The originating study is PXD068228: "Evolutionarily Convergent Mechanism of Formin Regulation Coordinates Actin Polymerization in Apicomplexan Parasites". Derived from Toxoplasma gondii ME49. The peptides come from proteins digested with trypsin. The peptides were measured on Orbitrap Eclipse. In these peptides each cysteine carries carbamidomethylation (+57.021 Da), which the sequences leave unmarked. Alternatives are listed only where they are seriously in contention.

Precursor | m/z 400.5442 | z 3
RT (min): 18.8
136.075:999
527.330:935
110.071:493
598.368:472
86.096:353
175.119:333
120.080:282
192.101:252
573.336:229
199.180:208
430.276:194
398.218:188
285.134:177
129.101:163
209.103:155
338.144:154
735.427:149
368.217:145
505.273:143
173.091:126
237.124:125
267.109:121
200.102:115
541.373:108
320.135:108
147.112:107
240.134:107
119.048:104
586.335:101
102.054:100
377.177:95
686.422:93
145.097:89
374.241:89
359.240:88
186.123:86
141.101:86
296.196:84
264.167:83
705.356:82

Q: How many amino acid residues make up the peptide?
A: 11 residues long.

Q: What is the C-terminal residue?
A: R = arginine.

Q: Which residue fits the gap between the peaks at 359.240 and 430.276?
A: The interval measures 71.036 and matches alanine (A), residue mass 71.037.

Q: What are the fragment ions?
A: 175.119 y1; 359.240 y3; 430.276 y4; 527.330 y5; 264.167 y5^2; 598.368 y6; 735.427 y7; 368.217 y7^2; 237.124 a2; 145.097 internal TA-CO; 173.091 internal TA; 209.103 internal HA; 240.134 internal APA; 267.109 internal EH; 320.135 internal AEH-H2O; 338.144 internal AEH; 86.096 imm L/I; 102.054 imm E; 110.071 imm H; 136.075 imm Y

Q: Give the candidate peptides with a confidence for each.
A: YTAEHAPAALR (very strong, 99%)

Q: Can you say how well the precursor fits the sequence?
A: Using the theoretical m/z of 400.5438, one obtains an error of +1.1 ppm.

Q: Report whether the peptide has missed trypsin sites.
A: None present.